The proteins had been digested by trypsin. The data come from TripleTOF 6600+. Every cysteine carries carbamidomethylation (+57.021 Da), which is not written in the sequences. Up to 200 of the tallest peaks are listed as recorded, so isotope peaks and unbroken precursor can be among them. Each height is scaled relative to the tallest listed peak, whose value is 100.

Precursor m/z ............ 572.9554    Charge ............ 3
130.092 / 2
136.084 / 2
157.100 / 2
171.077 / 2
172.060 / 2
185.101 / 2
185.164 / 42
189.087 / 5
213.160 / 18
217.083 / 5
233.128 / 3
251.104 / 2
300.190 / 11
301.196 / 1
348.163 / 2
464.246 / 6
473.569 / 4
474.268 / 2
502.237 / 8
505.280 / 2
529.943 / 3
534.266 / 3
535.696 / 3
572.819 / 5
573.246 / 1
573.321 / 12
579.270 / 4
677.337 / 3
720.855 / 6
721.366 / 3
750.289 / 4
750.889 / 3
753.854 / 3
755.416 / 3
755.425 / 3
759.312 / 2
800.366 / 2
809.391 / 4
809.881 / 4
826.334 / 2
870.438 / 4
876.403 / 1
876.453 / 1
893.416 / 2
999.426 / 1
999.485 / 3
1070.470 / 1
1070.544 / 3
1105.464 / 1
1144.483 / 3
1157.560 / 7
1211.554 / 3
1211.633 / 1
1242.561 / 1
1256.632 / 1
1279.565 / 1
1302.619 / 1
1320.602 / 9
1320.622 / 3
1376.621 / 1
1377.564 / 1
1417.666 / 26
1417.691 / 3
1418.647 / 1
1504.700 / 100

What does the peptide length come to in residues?
Number of residues: 15.

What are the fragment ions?
464.246: y_4, 755.416: y_6, 870.438: y_7, 999.485: y_8, 1157.560: y_10, 579.270: y_10^2+, 1320.622: y_11, 1417.666: y_12, 1504.700: y_13, 502.237: y_13^3+, 809.391: y_14^2+, 213.160: b_2, 300.190: b_3, 1302.619: y_11-H2O, 185.164: a_2, 251.104: int(YS), 301.196: b_3 iso1

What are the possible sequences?
VISPYSAEDYKGLM(ox)K
Estimated confidence: high, 99%